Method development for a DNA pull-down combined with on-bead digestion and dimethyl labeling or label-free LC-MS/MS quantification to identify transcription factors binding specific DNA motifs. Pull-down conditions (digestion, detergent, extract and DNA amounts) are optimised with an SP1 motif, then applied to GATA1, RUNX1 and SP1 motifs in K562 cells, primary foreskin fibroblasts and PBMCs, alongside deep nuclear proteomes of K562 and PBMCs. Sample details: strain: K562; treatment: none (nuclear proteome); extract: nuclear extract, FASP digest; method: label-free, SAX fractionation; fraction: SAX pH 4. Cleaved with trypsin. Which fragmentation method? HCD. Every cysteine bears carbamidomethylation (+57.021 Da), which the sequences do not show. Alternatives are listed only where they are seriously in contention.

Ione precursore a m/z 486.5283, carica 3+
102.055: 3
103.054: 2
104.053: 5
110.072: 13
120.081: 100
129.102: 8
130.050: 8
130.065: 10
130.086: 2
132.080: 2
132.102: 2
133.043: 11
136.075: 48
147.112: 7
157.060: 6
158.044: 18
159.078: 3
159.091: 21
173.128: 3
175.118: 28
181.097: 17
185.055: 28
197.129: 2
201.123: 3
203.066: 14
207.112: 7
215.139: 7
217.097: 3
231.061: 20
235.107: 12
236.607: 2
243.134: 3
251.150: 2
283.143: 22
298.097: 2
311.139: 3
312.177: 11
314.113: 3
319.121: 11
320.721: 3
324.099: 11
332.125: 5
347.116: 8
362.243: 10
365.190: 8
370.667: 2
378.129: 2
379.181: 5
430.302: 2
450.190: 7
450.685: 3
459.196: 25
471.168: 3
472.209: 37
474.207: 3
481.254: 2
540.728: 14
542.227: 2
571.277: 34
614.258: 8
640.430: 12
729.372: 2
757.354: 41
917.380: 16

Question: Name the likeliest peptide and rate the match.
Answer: N[Deamidated]DFYCWVCHR, 99%

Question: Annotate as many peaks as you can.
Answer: Imm-F = 120.081 | Imm-Y = 136.075 | y5 = 757.354 | y3 = 472.209 | y4 = 571.277 | y1 = 175.118 | y6++ = 459.196 | int. FY-CO = 283.143 | Imm-W = 159.091 | b2 = 231.061 | y6 = 917.380 | a2 = 203.066 | y7++ = 540.728 | Imm-H = 110.072 | int. CW-CO = 319.121 | y2 = 312.177 | int. YC = 324.099 | Imm-C(cam) = 133.043 | int. CW = 347.116 | y8++ = 614.258 | y5++ = 379.181 | int. FYC = 471.168 | y6-NH3++ = 450.685 | int. FY = 311.139 | y5-NH3++ = 370.667 | int. CH = 298.097 | b3 = 378.129 | y3++ = 236.607

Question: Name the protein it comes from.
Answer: MYND-type zinc finger-containing chromatin reader ZMYND8 (ZMYND8, Q9ULU4), residues 87 to 96.

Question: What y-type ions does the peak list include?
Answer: y1, y2, y3, y4, y5, y6, y7 and y8.